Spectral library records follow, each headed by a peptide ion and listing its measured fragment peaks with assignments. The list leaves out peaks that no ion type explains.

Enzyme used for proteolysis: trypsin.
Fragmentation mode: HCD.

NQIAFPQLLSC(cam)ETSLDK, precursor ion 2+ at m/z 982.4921
[
147.113/4 = y1
215.114/3 = a2
226.082/23 = b2-NH3
226.118/12 = PQ internal
243.109/96 = b2
338.182/6 = b3-H2O
339.167/10 = b3-NH3
339.203/9 = PQL internal
356.193/53 = b3
410.202/11 = b4-NH3
427.230/34 = b4
452.288/3 = PQLL internal
462.258/3 = y4
563.301/4 = y5
852.386/7 = y7
939.405/19 = y8
1052.497/12 = y9
1165.582/11 = y10
1293.635/3 = y11
1373.675/7 = y12-NH3
1390.690/100 = y12
1537.750/22 = y13
1590.779/7 = y14-H2O
1608.793/22 = y14
1609.791/27 = y14 isotope
1721.865/3 = y15
]
P(correct): 99%

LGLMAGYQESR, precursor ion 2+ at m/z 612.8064
[
143.117/8 = a2
158.092/2 = y1-NH3
171.113/15 = b2
175.118/7 = y1
217.137/7 = LM-CO internal
245.130/2 = LM internal
258.108/2 = QE internal
262.150/12 = y2
284.196/29 = b3
292.130/2 = YQ internal
302.153/9 = GLM internal
349.152/2 = GYQ internal
373.190/8 = GLMA internal
391.193/2 = y3
502.228/2 = y4-NH3
519.254/8 = y4
682.316/11 = y5
739.335/73 = y6
793.342/3 = y7-NH3
810.372/100 = y7
941.413/58 = y8
1054.497/6 = y9
1111.511/20 = y10
]
P(correct): 99%